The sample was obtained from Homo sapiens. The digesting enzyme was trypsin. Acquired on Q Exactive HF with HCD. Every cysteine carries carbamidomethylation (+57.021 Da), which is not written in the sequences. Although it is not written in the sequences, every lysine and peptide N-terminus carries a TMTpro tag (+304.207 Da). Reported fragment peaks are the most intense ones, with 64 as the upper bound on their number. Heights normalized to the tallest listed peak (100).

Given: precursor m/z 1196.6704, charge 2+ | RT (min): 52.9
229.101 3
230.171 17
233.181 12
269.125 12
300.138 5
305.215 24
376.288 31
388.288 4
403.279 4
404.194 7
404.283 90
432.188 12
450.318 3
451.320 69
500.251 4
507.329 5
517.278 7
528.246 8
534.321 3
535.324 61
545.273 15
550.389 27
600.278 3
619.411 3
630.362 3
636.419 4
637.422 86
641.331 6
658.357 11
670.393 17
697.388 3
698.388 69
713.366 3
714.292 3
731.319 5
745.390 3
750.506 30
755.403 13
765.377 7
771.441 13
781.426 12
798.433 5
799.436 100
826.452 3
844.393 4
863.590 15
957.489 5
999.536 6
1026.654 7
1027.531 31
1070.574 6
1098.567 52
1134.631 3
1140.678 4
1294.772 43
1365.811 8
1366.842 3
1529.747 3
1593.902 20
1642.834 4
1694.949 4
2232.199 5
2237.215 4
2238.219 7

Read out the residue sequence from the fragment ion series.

With m/z 1196.6704 and charge 2+, the precursor has a neutral mass of 2391.326 Da.

Start at 19.018 (water plus a proton) and follow the y series from the C-terminus:
y1 451.320: +432.302 = K(+304.21)
y2 550.389: +99.069 = V
y3 637.422: +87.033 = S
y4 750.506: +113.084 = L/I
y5 863.590: +113.084 = L/I
y6 1026.654: +163.064 = Y
y 1294.772: +268.118 = possibly H + M
y 1365.811: +71.039 = A
y 1593.902: +228.091 = possibly M + P, or N + N
y 1694.949: +101.047 = T
Step from the final y ion to the whole peptide (MH+): 697.38 = a gap that this step does not resolve

b series | from N-terminus | start H+ (1.007):
b1 404.283: +403.276 = V with the terminal +304.21
b2 535.324: +131.041 = M
b3 698.388: +163.064 = Y
b4 799.436: +101.048 = T
b6 1027.531: +228.095 = possibly D + L/I, or E + V, or M + P, or N + N
b7 1098.567: +71.036 = A
b 1529.747: +431.180 = a gap that this step does not resolve
b 1642.834: +113.087 = L/I

Combined: VMYT(228.095 Da)A(268.118 Da)YLLSVK. These steps give only the mass of each gap. L stands for leucine or isoleucine, which have the same mass.

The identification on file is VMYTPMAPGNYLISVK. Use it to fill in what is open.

228.095 = PM (calculated 228.093)
268.118 = PGN (calculated 268.117)
Total: 2391.319 Da calculated, 2391.326 Da from the precursor.

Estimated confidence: very high
Fragment assignments:
451.320	y1+
550.389	y2+
637.422	y3+
750.506	y4+
863.590	y5+
1026.654	y6+
1294.772	y9+
1365.811	y10+
1593.902	y12+
1694.949	y13+
404.283	b1+
535.324	b2+
698.388	b3+
799.436	b4+
1027.531	b6+
1098.567	b7+
1529.747	b11+
1642.834	b12+
619.411	y3-H2O+
781.426	b4-H2O+
376.288	a1+
507.329	a2+
670.393	a3+
771.441	a4+
999.536	a6+
1070.574	a7+
229.101	internal PM
269.125	internal PGN
300.138	internal PMA
432.188	internal PGNY
545.273	internal PGNYL
658.357	internal PGNYLI
305.215	intact tag